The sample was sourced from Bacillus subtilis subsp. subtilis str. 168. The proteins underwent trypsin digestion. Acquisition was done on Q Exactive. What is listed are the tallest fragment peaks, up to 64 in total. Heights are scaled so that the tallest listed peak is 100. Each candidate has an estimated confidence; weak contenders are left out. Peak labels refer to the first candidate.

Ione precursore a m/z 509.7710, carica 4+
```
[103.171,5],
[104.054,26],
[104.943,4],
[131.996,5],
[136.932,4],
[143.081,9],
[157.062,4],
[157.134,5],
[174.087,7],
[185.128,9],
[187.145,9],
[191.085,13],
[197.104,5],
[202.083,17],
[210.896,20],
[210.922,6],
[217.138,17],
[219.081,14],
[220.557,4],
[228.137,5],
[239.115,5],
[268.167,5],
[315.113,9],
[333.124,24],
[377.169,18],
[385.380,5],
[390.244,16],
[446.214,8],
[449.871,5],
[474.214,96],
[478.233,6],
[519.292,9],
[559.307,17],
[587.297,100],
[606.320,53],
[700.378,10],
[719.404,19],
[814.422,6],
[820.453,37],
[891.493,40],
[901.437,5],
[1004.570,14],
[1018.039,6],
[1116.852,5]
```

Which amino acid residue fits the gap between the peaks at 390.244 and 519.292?
It works out to 129.048, which fits glutamate (E) (residue mass 129.043).

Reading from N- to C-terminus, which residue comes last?
Lysine, i.e. K.

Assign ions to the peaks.
b5	587.30
b4	474.21
y5	606.32
y8	891.49
y7	820.45
immonium M	104.05
internal NSM	333.12
y6	719.40
y10-H2O++	559.31
internal NS	202.08
y3	390.24
y9	1004.57
internal SM	219.08
internal SM-CO	191.09
b6	700.38
internal LA	185.13
y4	519.29
internal NSM-H2O	315.11
a4	446.21
internal NS-CO	174.09
b7	814.42
b2-NH3	197.10
internal LA-CO	157.13

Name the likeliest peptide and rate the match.
GRMEILNSMLATLSESRK 99%

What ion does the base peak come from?
m/z 587.297 represents b5, namely the first 5 residues (GRMEI), charge 1+.

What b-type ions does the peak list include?
b4, b5, b6 and b7.

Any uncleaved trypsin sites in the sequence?
The missed-cleavage count is 2, with no cut after R2 and R17.